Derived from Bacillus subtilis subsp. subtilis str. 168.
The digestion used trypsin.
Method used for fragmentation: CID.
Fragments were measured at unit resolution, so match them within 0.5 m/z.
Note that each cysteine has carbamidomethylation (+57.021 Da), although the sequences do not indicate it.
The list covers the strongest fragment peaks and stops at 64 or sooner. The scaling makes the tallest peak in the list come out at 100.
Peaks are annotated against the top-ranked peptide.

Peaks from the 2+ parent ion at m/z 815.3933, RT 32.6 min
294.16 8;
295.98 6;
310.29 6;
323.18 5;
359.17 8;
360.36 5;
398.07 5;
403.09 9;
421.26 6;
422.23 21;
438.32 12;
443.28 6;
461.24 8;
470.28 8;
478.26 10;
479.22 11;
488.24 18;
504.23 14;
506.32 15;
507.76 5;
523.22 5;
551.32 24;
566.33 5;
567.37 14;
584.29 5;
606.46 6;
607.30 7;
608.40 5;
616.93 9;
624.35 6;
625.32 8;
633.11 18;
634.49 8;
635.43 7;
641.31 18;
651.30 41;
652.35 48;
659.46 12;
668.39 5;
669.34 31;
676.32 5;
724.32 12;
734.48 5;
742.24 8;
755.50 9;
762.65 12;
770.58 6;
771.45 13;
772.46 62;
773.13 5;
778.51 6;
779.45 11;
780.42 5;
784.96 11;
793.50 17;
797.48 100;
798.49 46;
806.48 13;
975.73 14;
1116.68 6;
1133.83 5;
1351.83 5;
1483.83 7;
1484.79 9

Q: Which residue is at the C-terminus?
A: Lysine (K)

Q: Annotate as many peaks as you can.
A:
b4-NH3 294.16
b5 398.07
b6-H2O 479.22
y8++ 488.24
y4 504.23
b7-H2O 566.33
b7-NH3 or y10++ 567.37
b7 584.29
y11++ 616.93
y5 633.11
y12-H2O++ 651.30
b9-H2O or y14++ 724.32
b9 742.24
y6-H2O 771.45
precursor-H2O++ 806.48
b15 1483.83

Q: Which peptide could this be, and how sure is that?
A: (-17.03)-QAAGSVSASVRENQDK (confidence 99%)

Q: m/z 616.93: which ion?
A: It is y11++ at m/z 616.93: the last 11 residues (VSASVRENQDK), charge 2+.

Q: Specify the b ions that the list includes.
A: b5, b7, b9 and b15.